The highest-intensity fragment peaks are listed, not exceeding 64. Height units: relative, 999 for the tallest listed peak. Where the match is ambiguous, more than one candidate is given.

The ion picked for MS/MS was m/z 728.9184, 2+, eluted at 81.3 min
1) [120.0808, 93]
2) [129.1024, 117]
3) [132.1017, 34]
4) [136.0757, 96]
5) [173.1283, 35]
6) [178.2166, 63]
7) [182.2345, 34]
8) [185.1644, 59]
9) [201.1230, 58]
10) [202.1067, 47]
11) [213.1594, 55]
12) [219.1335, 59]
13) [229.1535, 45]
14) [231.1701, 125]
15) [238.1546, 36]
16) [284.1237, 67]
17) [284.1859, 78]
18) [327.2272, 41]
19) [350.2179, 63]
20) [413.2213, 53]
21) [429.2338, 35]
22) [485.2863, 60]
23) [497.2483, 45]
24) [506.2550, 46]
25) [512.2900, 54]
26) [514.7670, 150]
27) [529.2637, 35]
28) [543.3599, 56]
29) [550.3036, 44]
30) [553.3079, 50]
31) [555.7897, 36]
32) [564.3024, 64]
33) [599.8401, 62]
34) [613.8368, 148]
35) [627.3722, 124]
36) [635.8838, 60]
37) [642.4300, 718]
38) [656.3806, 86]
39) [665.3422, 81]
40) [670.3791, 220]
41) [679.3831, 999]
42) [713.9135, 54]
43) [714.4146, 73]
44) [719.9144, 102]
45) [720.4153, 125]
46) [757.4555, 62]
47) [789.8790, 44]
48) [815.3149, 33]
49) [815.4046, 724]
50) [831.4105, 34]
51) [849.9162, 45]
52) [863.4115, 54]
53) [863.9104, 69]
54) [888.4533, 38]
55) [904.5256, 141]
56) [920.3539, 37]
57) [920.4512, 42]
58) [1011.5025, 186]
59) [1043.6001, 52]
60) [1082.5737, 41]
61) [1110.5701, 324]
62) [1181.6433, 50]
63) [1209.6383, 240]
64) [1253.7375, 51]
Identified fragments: F immonium at 120.0808 | y2-18 at 213.1594 | y2 at 231.1701 | b3 at 284.1237 | b9-17^2 at 506.2550 | b9^2 at 514.7670 | b5 at 553.3079 | b10-17^2 at 555.7897 | b10^2 at 564.3024 | b11^2 at 613.8368 | y11-17^2 at 627.3722 | y11^2 at 635.8838 | y6 at 642.4300 | b12^2 at 670.3791 | p-18^2 at 719.9144 | p-18^2 13C at 720.4153 | y7 at 757.4555 | b7 at 815.4046 | y8 at 904.5256 | b9-17 at 1011.5025 | y9-17 at 1043.6001 | b10-17 at 1110.5701 | b11-17 at 1209.6383 | y11-17 at 1253.7375
Likeliest peptide: [+42.0106]-GSPLRFDGRVVLV (99%)
Mods: acetylation on the N-terminus
Molecular formula: C66H109N19O18
Monoisotopic mass: 1455.8198 Da
Explained intensity: 56%
Backbone bonds with an ion: 9 of 12
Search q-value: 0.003
Source protein: Peroxisomal multifunctional enzyme type 2 (HSD17B4, P51659)
Residues the ladder does not order: G1-S2, L4-R5, G8-R9

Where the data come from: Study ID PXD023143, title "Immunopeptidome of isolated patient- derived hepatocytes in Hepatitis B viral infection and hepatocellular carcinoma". Species sampled: Homo sapiens. Recorded for this sample: extract: HLA-I bound peptides (immunoprecipitation). The peptides were not produced by a protease digestion step. Acquisition details: instrument Orbitrap Fusion Lumos, fragmentation HCD.